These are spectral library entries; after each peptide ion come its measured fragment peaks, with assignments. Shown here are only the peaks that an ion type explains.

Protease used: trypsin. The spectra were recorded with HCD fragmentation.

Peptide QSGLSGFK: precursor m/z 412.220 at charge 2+
143.118 19 int GL-28
147.113 56 y1
171.113 5 int GL
177.102 8 int GF-28
188.103 6 a2
198.087 10 b2-18
199.072 13 b2-17
201.123 6 int LS
205.097 6 int GF
240.134 6 int SGL-18
255.108 7 b3-18
258.145 14 int SGL
294.181 21 y2
351.202 29 y3
368.194 10 b4-18
403.213 59 prec-18^2
420.225 6 y4-18
438.235 100 y4
455.224 5 b5-18
512.246 24 b6-18
551.320 12 y5
608.339 46 y6
695.372 21 y7
Match confidence: 99%

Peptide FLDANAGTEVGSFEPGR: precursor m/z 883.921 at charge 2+
158.091 3 y1-17
175.119 9 y1
186.088 6 int AN
187.071 3 int DA
229.118 3 int LD
233.165 43 a2
257.124 2 int ANA
261.159 19 b2
300.157 3 int LDA
301.114 10 int DAN
312.167 9 y3-17
329.193 84 y3
372.152 10 int DANA
376.187 38 b3
419.229 3 a4
447.223 4 b4
458.234 15 y4
544.238 14 b5-17
561.267 4 b5
605.309 8 y5
615.285 9 b6-17
632.304 11 b6
692.340 12 y6
749.356 58 y7
790.382 2 b8
848.425 38 y8
902.395 3 b9-17
977.470 27 y9
1078.520 26 y10
1117.539 13 y11-18
1118.514 9 y11-17
1135.537 100 y11
1188.565 4 y12-18
1206.573 43 y12
1303.598 8 y13-17
1320.616 41 y13
1391.664 16 y14
1489.660 3 y15-17
1490.656 3 y15-17 13C
1506.687 29 y15
Match confidence: 99%